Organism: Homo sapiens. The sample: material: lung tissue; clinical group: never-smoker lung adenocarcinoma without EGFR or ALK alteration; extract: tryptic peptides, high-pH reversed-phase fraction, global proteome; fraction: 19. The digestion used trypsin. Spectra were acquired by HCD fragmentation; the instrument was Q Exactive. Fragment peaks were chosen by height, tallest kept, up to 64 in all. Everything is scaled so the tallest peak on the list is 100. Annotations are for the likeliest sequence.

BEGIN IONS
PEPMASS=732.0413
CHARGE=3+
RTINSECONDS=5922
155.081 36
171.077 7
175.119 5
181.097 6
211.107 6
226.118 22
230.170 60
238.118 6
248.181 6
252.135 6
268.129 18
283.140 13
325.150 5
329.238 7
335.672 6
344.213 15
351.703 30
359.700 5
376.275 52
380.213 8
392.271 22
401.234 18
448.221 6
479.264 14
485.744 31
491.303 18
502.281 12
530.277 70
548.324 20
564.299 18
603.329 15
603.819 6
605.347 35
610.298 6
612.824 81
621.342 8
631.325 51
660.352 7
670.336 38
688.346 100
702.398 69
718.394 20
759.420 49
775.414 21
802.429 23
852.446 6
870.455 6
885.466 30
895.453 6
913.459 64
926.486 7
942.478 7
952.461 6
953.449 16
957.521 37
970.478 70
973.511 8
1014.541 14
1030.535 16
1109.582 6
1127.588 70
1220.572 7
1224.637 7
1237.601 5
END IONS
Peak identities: 155.081 [int GP], 171.077 [int P[Oxidation]G], 211.107 [int PP[Oxidation]], 226.118 [int PQ], 230.170 [cleaved tag], 268.129 [int GPP[Oxidation]], 283.140 [int GPQ], 325.150 [int GPP[Oxidation]G], 344.213 [b1], 351.703 [y5^2+], 376.275 [y1], 380.213 [y6^2+], 401.234 [b2], 479.264 [y8^2+], 491.303 [y2], 502.281 [a3], 530.277 [b3], 548.324 [y3], 564.299 [y10^2+], 603.329 [a4], 603.819 [y11-18^2+], 605.347 [y4], 612.824 [y11^2+], 631.325 [b4], 660.352 [a5], 670.336 [b5-18], 688.346 [b5], 702.398 [y5], 759.420 [y6], 885.466 [a7], 895.453 [b7-18], 913.459 [b7], 942.478 [a8], 952.461 [b8-18], 953.449 [b8-17], 957.521 [y8], 970.478 [b8], 1014.541 [y9], 1109.582 [y10-18], 1127.588 [y10], 1220.572 [b11-17], 1224.637 [y11], 1237.601 [b11]
Interpretation: [TMT6plex]-NGETGPQGPP[Oxidation]GPTGPGGDK[TMT6plex]
Assignment confidence: 0.75
Close rivals: something else - 0.25
Measured neutral mass: 2193.102 Da